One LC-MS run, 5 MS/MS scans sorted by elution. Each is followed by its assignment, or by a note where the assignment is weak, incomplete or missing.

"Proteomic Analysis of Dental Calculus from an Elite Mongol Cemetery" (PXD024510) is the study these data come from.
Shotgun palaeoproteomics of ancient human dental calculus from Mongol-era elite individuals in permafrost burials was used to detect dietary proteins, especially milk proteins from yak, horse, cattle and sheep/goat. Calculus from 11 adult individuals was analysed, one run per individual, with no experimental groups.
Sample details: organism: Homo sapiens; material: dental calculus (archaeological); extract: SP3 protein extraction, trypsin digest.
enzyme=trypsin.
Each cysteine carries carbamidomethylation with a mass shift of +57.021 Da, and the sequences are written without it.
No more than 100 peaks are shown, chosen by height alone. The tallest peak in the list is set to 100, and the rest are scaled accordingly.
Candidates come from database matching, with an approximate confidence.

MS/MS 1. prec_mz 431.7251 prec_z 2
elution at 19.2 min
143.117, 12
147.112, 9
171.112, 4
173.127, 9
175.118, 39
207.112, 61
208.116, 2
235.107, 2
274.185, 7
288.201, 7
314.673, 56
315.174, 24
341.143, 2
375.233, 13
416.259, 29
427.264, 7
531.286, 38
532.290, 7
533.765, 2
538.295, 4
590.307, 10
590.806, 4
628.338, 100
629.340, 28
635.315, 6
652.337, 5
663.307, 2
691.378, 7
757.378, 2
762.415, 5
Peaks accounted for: no assignments
Proposed peptide: none found

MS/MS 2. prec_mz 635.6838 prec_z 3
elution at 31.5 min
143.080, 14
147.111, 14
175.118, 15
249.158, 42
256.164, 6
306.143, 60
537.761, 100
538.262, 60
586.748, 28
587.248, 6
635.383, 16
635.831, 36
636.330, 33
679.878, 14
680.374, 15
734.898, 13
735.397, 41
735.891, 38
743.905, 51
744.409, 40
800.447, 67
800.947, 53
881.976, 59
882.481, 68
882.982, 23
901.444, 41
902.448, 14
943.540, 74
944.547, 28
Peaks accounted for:
- y1+ +K, 147.111
- y8+, 943.540
- y12++, 679.878
- y13++ +Q, 743.905
- y14++ +L, 800.447
- y15++ +Y, 881.976
- b2+ +AA, 143.080
- b3+ +Y, 306.143
- y13-H2O++, 734.898
- y13-NH3++, 735.397
- y12++ iso1, 680.374
- y13++ iso1, 744.409
- y14++ iso1, 800.947
- y15++ iso1, 882.481
- y15++ iso2, 882.982
- y8+ iso1, 944.547
Proposed peptide: AAYLQETGKPLDETLKK [probable]

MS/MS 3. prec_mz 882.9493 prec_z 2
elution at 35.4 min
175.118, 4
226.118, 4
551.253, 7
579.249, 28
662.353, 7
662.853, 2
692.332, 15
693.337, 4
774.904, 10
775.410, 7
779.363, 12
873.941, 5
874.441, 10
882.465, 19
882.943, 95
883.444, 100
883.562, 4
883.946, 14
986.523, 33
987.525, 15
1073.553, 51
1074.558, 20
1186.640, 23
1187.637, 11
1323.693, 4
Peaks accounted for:
- y1+ +R, 175.118
- y9+, 986.523
- y10+ +S, 1073.553
- y11+ +L, 1186.640
- y12+ +H, 1323.693
- y12++, 662.353
- y14++ +PQ, 774.904
- b5+, 579.249
- b6+ +L, 692.332
- b7+ +S, 779.363
- a5+, 551.253
- parent-H2O++, 873.941
- parent++, 882.943
- PQ internal, 226.118
- y12++ iso1, 662.853
- b6+ iso1, 693.337
- y14++ iso1, 775.410
- parent++ iso1, 883.444
- parent++ iso2, 883.946
- y9+ iso1, 987.525
- y10+ iso1, 1074.558
- y11+ iso1, 1187.637
Proposed peptide: [Acetyl]-SSPQHLSPELQAATTR [probable]

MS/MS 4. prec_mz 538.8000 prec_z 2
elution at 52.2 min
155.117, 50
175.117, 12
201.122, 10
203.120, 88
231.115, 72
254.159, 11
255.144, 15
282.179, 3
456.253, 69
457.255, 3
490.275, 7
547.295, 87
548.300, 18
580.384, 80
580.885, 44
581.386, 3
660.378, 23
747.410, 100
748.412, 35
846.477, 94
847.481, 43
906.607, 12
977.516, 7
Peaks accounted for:
- y1+ +R, 175.117
- y4+ +FAP, 490.275
- y5+ +G, 547.295
- y6+ +I, 660.378
- y7+ +S, 747.410
- y8+ +V, 846.477
- y9+ +M, 977.516
- b2+ +VM, 231.115
- y2-H2O+, 254.159
- y2-NH3+, 255.144
- a2+, 203.120
- SI internal, 201.122
- y5+ iso1, 548.300
- y7+ iso1, 748.412
- y8+ iso1, 847.481
Proposed peptide: VMVSIGFAPR [confident]

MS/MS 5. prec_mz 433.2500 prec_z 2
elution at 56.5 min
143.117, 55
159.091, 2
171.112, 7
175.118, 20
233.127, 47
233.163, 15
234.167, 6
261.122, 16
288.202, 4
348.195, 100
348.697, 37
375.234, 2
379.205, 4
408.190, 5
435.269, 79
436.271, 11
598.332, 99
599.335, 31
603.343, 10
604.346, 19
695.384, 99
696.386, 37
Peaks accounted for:
- y1+ +R, 175.118
- y2+ +L, 288.202
- y3+ +F, 435.269
- y4+ +Y, 598.332
- y5+ +P, 695.384
- y5++, 348.195
- b2+ +GL, 171.112
- a2+, 143.117
- PY-CO internal, 233.127
- PY internal, 261.122
- PYF internal, 408.190
- y5++ iso1, 348.697
- y3+ iso1, 436.271
- y4+ iso1, 599.335
- y5+ iso1, 696.386
Proposed peptide: GLPYFLR [probable]